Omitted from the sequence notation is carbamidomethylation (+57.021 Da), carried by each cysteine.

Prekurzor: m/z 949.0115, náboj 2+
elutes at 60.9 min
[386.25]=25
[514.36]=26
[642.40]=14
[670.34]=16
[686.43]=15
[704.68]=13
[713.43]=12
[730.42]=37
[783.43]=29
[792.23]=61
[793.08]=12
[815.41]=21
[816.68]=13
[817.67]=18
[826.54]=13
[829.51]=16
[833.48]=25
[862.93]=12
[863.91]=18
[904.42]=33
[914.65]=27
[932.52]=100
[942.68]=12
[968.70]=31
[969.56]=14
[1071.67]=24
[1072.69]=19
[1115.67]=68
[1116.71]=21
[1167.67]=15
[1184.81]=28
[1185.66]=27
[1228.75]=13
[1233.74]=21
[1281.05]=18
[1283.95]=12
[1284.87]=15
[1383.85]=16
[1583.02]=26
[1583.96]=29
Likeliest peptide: GDAAPMAVIELVTDKPAAK
Match confidence: 99%
Also possible: none close
PTMs: none; Matched intensity: 43%; Backbone bonds with an ion: 9 of 18; Source protein: Large ribosomal subunit protein bL17 (rplQ, A0A9X5LW11); Order not shown by the fragments: G1-A4, P5-A7, T13-D14, P16-K19
Interpreted peaks: 386.25 -> y4; 514.36 -> y5; 730.42 -> y7; 829.51 -> y8; 942.68 -> y9; 1071.67 -> y10; 1184.81 -> y11; 1283.95 -> y12; 642.40 -> y12^2+; 1583.02 -> y15; 792.23 -> y15^2+; 713.43 -> b8; 826.54 -> b9; 1167.67 -> b12; 1383.85 -> b14; 1072.69 -> y10 iso1; 1185.66 -> y11 iso1; 1583.96 -> y15 iso1

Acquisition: The analysed material came from Cutibacterium granulosum DSM 20700. Proteolysis was carried out with trypsin. Recorded with CID fragmentation (instrument: Orbitrap Fusion Lumos). The fragment scans are low resolution (about ±0.5 m/z).